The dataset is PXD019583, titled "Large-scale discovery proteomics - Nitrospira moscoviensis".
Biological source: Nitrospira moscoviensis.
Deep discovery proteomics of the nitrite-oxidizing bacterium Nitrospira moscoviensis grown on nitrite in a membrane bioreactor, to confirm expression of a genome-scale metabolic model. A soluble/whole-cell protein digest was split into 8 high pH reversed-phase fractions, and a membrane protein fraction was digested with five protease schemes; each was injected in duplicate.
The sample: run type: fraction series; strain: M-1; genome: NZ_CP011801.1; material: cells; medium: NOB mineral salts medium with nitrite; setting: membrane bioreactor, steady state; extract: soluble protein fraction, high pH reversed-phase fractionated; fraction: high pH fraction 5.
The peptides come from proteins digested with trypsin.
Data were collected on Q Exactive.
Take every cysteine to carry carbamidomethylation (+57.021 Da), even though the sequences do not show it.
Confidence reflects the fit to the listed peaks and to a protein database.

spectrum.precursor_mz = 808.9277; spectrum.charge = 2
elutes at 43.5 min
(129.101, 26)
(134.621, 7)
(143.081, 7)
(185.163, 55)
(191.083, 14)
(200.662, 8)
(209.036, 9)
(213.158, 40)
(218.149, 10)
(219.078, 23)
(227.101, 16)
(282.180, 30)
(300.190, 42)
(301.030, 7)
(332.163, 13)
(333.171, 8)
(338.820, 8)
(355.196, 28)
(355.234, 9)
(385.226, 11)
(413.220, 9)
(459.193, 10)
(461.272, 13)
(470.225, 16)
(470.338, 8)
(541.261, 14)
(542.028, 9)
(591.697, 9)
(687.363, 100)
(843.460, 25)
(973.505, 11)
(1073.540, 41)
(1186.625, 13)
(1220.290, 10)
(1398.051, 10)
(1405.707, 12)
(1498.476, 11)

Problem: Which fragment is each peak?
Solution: y1-H2O = 129.10, a2 = 185.16, int SM-CO = 191.08, b2 = 213.16, y2 = 218.15, int SM = 219.08, int PE = 227.10, b3-H2O = 282.18, b3 = 300.19, int SMI = 332.16, y3 = 333.17, int PEK = 355.20, b4-H2O = 413.22, y4 = 461.27, int PEKD = 470.23, int PEKDA = 541.26, y6 = 687.36, y8 = 843.46, y10 = 1073.54, y11 = 1186.63

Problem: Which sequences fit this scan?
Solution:
1) LVSMITEGVPEKDAK 0.99

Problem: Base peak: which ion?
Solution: That peak, m/z 687.363, is y6: the last 6 residues (PEKDAK), charge 1+.

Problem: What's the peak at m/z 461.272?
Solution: The peak at m/z 461.272 is the ion y4, which here means the last 4 residues (KDAK), charge 1+.

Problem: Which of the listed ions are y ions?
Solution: y2, y3, y4, y6, y8, y10 and y11.